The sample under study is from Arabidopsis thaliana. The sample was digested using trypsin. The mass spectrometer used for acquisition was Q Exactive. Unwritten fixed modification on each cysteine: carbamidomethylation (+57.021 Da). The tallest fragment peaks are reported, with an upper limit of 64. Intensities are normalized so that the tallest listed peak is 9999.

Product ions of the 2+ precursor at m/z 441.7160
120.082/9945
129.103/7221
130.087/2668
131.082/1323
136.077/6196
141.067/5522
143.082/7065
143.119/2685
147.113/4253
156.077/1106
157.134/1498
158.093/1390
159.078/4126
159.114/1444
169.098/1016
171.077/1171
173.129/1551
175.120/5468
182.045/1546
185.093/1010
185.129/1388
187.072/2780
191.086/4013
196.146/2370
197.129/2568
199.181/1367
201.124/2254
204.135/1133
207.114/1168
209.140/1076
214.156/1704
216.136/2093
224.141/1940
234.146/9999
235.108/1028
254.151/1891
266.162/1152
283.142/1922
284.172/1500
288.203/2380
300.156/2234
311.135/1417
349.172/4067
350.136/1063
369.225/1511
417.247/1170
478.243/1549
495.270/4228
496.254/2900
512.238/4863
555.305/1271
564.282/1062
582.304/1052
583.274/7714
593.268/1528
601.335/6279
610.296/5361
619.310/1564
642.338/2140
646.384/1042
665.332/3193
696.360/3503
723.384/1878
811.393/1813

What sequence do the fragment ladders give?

The 2+ precursor at m/z 441.7160 corresponds to a neutral mass of 881.417 Da.

y ladder from the C-terminus, baseline water + proton = 19.018:
y1 147.113: +128.095 = K
y2 234.146: +87.033 = S
y3 349.172: +115.026 = D
y4 512.238: +163.066 = Y
y5 583.274: +71.036 = A
y6 696.360: +113.086 = L/I
y7 811.393: +115.033 = D
Step from the last y ion to MH+: 71.03 = A

Series: b; read from: N-terminus; start: a proton (1.007):
b 187.072: +186.065 = a gap that may be W, or A + D, or E + G (this step gives no order)
b 300.156: +113.084 = L/I

Match = ADLAYDSK, mass (calc.) = 881.413 Da. Caveat: nothing in these steps tells L from I.

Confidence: 99%
Fragment assignments: 129.103 y1-H2O+; 130.087 y1-NH3+; 136.077 immonium Y; 147.113 y1+; 159.078 a2+; 187.072 b2+; 216.136 y2-H2O+; 234.146 y2+; 300.156 b3+; 349.172 y3+; 350.136 int AYD; 512.238 y4+; 583.274 y5+; 696.360 y6+; 811.393 y7+